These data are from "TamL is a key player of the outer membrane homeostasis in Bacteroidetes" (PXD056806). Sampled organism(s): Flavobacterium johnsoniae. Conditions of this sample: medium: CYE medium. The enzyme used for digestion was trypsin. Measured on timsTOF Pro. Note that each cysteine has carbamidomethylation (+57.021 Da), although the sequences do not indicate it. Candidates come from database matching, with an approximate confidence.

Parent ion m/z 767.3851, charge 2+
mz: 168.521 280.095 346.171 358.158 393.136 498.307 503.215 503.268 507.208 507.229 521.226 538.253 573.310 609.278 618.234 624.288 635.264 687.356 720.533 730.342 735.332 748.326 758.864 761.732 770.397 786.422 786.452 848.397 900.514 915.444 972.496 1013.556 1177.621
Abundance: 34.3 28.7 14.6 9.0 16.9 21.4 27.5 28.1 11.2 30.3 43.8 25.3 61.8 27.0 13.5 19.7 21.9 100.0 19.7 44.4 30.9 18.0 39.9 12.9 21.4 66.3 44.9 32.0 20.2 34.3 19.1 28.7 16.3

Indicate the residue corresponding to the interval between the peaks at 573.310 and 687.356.
gap=114.046; residue=asparagine (N); residue mass=114.043

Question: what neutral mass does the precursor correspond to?
It comes to 1532.756 Da, via (m/z − 1.00728) × 2.

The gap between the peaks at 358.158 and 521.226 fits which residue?
The separation is 163.068, consistent with tyrosine (Y) at residue mass 163.063.

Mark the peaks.
573.310 y5, 687.356 y6, 786.422 y7, 1013.556 y9, 358.158 b3, 521.226 b4, 635.264 b5, 503.215 b4-H2O, 618.234 b5-NH3, 730.342 b6-H2O, 758.864 precursor-NH3++

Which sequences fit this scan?
EIDYNLVNAQQAR
P(correct): 0.99
Alternatives: n/a

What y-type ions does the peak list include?
y5, y6, y7 and y9.

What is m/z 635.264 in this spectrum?
The ion observed at m/z 635.264 is b5. It represents the first 5 residues (EIDYN), charge 1+.

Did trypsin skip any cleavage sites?
None present.